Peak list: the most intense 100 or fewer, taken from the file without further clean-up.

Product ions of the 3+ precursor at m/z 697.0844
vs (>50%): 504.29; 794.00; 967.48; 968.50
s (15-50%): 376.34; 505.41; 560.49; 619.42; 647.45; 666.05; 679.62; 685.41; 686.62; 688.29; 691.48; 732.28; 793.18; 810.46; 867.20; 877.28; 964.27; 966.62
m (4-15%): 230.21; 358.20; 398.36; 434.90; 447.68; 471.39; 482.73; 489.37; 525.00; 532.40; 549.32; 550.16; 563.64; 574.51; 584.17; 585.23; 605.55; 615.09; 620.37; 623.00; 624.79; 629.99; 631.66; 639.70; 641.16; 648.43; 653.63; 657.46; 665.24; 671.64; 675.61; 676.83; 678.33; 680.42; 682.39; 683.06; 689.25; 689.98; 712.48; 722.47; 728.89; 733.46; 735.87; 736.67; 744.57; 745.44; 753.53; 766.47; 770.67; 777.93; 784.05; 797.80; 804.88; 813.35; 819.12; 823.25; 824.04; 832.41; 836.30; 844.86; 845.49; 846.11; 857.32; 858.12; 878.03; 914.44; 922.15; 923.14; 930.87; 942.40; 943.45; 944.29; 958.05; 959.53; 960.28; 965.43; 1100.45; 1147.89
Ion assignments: 358.20 b1 or y1-H2O, 376.34 y1, 482.73 y7(2+), 504.29 y3, 505.41 y3 isotope, 532.40 y8(2+), 563.64 b8(2+), 584.17 b3, 641.16 y4, 712.48 b4, 753.53 y12(2+), 793.18 b12(2+), 810.46 y13(2+), 813.35 b5, 867.20 y6, 964.27 y7, 965.43 y7 isotope
Likeliest peptide: (+229.16)-QLLQTVNVPIIDGAK(+229.16), carrying a sodium ion in place of a proton (+21.982 Da) at an undetermined site (90%)
Protein match: A-kinase anchor protein 12 (AKAP12, Q02952); Residues: 1373-1387; Taxon: Homo sapiens; Neutral mass: 2088.231 Da

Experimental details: The sample analysed here came from Homo sapiens. The proteins had been digested by trypsin. The experiment used CID for fragmentation. Low-resolution MS/MS; allow 0.5 m/z on fragment masses.